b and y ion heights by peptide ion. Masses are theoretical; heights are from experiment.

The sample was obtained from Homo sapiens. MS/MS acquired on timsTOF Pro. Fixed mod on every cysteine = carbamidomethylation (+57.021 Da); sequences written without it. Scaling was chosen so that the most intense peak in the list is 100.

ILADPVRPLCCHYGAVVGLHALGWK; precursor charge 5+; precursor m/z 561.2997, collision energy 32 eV
227.1754 [71] = b2
333.1921 [62] = y2
356.2005 [73] = y6++
390.2136 [48] = y3
413.2395 [48] = b4
488.3029 [47] = b9++
490.7874 [26] = y9++
503.2976 [93] = y4
540.3217 [97] = y10++
574.3348 [61] = y5
575.8402 [100] = y11++
604.3510 [27] = y12++
711.3937 [74] = y6
754.4120 [75] = y14++
765.4617 [56] = b7
798.3947 [43] = b13++
824.4777 [70] = y7
862.5145 [47] = b8
881.4992 [72] = y8
980.5676 [45] = y9
1207.6946 [26] = y12
1288.6543 [22] = y23++

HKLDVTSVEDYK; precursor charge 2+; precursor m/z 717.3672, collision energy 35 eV
266.1612 [36] = b2
310.1761 [100] = y2
379.2452 [31] = b3
425.2031 [52] = y3
494.2722 [43] = b4
554.2457 [36] = y4
593.3406 [84] = b5
653.3141 [29] = y5
740.3461 [61] = y6
841.3938 [76] = y7
880.4887 [27] = b8
940.4622 [59] = y8
1055.4891 [67] = y9
1124.5582 [49] = b10
1168.5732 [47] = y10
1287.6216 [56] = b11

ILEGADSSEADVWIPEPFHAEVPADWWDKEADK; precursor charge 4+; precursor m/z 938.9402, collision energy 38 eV
227.1754 [31] = b2
333.1768 [33] = y3
356.2180 [30] = b3
413.2395 [34] = b4
462.2195 [49] = y4
484.2766 [51] = b5
539.2536 [25] = y8++
590.3144 [29] = y5
599.3035 [25] = b6
680.8120 [16] = y11++
686.3356 [47] = b7
730.3463 [29] = y12++
773.3676 [23] = b8
830.3861 [13] = y14++
891.4207 [29] = y7
902.4102 [21] = b9
973.4473 [20] = b10
1020.9761 [22] = y17++
1077.5000 [28] = y8
1085.4974 [39] = y18++
1088.4742 [32] = b11
1134.0238 [100] = y19++
1147.5342 [22] = b21++
1187.5426 [18] = b12
1190.5659 [24] = y20++
1245.5948 [18] = b23++
1263.5641 [14] = y10
1283.6055 [33] = y21++
1333.1398 [37] = y22++
1338.6268 [25] = b25++
1360.6168 [6] = y11
1373.6219 [6] = b13
1486.7061 [22] = b14

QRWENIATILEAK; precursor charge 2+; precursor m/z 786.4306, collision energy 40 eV
218.1499 [100] = y2
285.1670 [10] = b2
347.1925 [37] = y3
460.2766 [43] = y4
573.3607 [42] = y5
600.2889 [25] = b4
674.4083 [36] = y6
714.3318 [25] = b5
745.4454 [24] = y7
827.4158 [35] = b6
898.4530 [15] = b7
972.5724 [19] = y9
999.5007 [10] = b8
1101.6150 [21] = y10
1112.5847 [32] = b9
1225.6688 [5] = b10
1354.7114 [15] = b11
1443.7954 [16] = y12

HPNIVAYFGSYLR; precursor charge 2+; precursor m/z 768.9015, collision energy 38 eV
235.1190 [49] = b2
349.1619 [27] = b3
451.2664 [32] = y3
462.2459 [38] = b4
561.3143 [31] = b5
595.3198 [39] = y5
632.3515 [7] = b6
742.3882 [13] = y6
905.4516 [6] = y7
976.4887 [51] = y8
1075.5571 [100] = y9
1188.6411 [21] = y10
1249.6000 [13] = b11
1302.6841 [27] = y11
1399.7368 [20] = y12

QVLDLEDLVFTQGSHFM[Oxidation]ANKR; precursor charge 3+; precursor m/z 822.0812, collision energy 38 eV
228.1343 [90] = b2
303.2139 [46] = y2
341.2183 [100] = b3
456.2453 [83] = b4
488.2939 [64] = y4
532.2587 [57] = y9++
596.2880 [44] = y10++
635.3293 [28] = y5
646.8118 [76] = y11++
720.3461 [81] = y12++
769.8802 [58] = y13++
782.3978 [45] = y6
826.4223 [71] = y14++
883.9358 [80] = y15++
919.4567 [49] = y7
926.4829 [58] = b8
948.4571 [60] = y16++
1004.9991 [51] = y17++
1006.4887 [53] = y8
1025.5514 [37] = b9
1062.5126 [97] = y18++
1063.5101 [54] = y9
1119.0546 [97] = y19++
1168.5889 [48] = y20++
1292.6165 [58] = y11
1439.6848 [19] = y12

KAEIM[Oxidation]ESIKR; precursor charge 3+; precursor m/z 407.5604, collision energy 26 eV
303.2139 [27] = y2
329.1819 [44] = b3
390.2076 [44] = y6++
416.2980 [69] = y3
442.2660 [51] = b4
446.7497 [22] = y7++
503.3300 [31] = y4
511.2710 [45] = y8++
632.3726 [100] = y5
779.4080 [40] = y6
805.3760 [8] = b7
892.4921 [27] = y7

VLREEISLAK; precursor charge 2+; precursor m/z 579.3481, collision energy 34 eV
213.1598 [35] = b2
218.1499 [29] = y2
331.2340 [25] = y3
369.2609 [21] = b3
418.2660 [11] = y4
531.3501 [13] = y5
627.3461 [100] = b5
660.3926 [19] = y6
740.4301 [66] = b6
827.4622 [25] = b7
940.5462 [43] = b8
945.5364 [10] = y8
1011.5833 [12] = b9